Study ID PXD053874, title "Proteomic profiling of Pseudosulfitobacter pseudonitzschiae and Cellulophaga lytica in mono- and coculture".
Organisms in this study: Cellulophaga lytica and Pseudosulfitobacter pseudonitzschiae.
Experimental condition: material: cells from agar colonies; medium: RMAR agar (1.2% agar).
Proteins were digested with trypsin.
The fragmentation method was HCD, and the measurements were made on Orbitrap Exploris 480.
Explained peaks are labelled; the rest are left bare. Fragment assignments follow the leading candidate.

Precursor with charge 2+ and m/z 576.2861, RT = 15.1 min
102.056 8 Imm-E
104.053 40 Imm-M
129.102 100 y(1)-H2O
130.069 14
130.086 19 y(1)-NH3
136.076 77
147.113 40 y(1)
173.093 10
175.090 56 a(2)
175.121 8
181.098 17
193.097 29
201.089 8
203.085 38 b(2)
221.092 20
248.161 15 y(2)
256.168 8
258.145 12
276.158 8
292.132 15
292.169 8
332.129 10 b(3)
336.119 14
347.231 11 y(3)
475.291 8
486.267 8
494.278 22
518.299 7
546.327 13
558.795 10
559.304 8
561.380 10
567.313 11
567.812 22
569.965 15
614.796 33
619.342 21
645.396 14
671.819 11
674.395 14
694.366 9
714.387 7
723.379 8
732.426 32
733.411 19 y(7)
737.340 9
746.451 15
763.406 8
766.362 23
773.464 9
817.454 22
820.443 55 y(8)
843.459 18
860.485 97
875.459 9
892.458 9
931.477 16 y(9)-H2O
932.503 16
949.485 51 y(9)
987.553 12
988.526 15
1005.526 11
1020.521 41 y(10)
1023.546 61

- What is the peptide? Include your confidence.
  1. MAESGDTLVTK (confidence 0.99)
Further peaks fit a co-eluting peptide: KYQLTNSGLK (2+, m/z 576.33): y(6) 619.342, y(7) 732.426, y(8) 860.485, b(8) 892.458, y(9) 1023.546